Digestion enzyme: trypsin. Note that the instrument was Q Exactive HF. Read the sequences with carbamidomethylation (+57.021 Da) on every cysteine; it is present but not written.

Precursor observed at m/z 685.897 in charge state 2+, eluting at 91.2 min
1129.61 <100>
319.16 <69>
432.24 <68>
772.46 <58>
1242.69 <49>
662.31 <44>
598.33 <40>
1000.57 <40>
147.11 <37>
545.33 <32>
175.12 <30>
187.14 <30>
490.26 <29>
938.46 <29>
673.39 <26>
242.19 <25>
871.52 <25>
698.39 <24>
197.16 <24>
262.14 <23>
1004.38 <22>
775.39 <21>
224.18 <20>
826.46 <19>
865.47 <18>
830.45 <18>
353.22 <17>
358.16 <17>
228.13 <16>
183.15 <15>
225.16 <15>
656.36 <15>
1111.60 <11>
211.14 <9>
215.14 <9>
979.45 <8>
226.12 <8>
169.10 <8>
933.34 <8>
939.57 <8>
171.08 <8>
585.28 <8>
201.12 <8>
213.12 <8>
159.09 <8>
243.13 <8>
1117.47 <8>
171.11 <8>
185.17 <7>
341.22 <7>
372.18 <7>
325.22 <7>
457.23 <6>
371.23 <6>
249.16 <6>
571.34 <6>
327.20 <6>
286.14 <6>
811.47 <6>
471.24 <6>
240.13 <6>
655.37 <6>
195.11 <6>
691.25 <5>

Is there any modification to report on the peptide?
Modifications to report: none.

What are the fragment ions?
y_1 (147.11), y_2 (262.14), y_3 (319.16), y_4 (432.24), y_5 (545.33), y_6 (673.39), y_7 (772.46), y_8 (871.52), y_9 (1000.57), y_10 (1129.61), y_11 (1242.69), b_2 (242.19), b_3 (371.23), b_7 (826.46), y_6-18 (655.37), y_6-17 (656.36), y_10-18 (1111.60), b_2-18 (224.18), b_2-17 (225.16), b_3-18 (353.22), int LG (171.11), int LE-28 (215.14), int VQ (228.13), int LE (243.13), int LGD (286.14), int VVQ (327.20), int VQI (341.22), int EEV (358.16), int LEE (372.18), int EEVV (457.23)

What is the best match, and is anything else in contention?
{"KLEEVVQILGDK": 0.99}

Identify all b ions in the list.
b2, b3 and b7.